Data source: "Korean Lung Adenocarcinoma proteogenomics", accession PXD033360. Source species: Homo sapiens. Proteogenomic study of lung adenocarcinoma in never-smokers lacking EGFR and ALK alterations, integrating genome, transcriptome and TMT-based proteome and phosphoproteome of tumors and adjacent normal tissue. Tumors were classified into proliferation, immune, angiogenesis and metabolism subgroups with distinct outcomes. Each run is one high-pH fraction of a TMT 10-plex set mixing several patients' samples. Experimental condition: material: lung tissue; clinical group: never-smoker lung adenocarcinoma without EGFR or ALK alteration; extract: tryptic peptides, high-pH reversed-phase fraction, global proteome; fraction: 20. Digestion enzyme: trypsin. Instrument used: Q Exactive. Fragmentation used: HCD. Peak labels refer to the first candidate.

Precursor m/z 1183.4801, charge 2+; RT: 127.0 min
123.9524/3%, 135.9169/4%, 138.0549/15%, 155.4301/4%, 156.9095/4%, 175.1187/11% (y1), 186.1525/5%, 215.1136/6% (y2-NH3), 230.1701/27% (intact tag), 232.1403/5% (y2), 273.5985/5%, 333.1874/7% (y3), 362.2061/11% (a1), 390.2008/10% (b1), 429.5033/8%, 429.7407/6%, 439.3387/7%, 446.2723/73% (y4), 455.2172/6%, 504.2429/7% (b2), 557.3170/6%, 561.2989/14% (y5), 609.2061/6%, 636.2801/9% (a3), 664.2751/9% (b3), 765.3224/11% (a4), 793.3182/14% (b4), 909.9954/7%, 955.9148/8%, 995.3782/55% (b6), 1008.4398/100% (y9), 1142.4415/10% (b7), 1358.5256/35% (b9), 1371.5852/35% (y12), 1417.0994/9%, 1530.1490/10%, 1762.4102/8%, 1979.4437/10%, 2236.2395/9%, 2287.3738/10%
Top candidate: [TMT6plex]-C[Carbamidomethyl]NC[Carbamidomethyl]ESDFTDGTC[Carbamidomethyl]EDLTGR
Confidence: confident, 99%
Calculated monoisotopic mass: 2364.9460 Da
Share of listed intensity explained: 75%
Backbone bonds with an ion: 12 of 17
From protein: Laminin subunit alpha-5 (LAMA5, O15230)
Order not fixed by the main ion series: S5-D6, T8-D9, G10-E13